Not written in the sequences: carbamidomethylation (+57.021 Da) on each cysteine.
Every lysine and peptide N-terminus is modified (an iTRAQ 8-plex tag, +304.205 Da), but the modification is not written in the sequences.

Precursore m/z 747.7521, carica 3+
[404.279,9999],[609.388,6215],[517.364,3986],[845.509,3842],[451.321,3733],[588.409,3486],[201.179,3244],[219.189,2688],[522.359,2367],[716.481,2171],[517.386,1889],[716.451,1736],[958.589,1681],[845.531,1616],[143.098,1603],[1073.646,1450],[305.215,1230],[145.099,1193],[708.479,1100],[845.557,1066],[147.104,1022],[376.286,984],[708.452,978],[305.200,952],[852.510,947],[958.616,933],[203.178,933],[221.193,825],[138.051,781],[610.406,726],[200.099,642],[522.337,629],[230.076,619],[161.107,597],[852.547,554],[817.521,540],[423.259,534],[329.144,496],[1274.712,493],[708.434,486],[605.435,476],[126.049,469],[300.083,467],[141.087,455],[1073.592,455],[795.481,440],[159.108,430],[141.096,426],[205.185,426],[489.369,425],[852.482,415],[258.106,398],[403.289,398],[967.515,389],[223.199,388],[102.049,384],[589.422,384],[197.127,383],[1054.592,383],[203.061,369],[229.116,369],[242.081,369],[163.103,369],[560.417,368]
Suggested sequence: VIAQEIDNSN[Deamidated]GSVSAK, leaning; else VIAQEIDNSNGSVSAK via the M+1 peak, doubtful; else VIAQEIDN[Deamidated]SNGSVSAK, doubtful
Observed mass: 2240.234 Da
Explained peaks (best match):
- b1, 404.279
- y3, 609.388
- b2, 517.364
- b5, 845.509
- y1, 451.321
- b3, 588.409
- y2, 522.359
- b4, 716.451
- b6, 958.589
- whole tag, 305.215
- a1, 376.286
- y4, 708.452
- y3^2, 305.200
- y6, 852.510
- internal DN, 230.076
- internal AQE, 329.144
- b9, 1274.712
- y5, 795.481
- a2, 489.369
- internal QE, 258.106
- internal ID, 229.116
- a3, 560.417

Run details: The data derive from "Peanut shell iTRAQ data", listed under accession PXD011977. The biological source of the sample is Arachis hypogaea. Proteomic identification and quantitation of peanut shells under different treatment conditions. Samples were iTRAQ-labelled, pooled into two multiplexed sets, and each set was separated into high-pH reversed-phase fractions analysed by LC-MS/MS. Recorded for this sample: run type: fraction series; material: shell; extract: high-pH reversed-phase peptide fraction; itraq channels: mixed treatment conditions. Peptides were produced with trypsin as the protease. The mass spectrometer was TripleTOF 5600.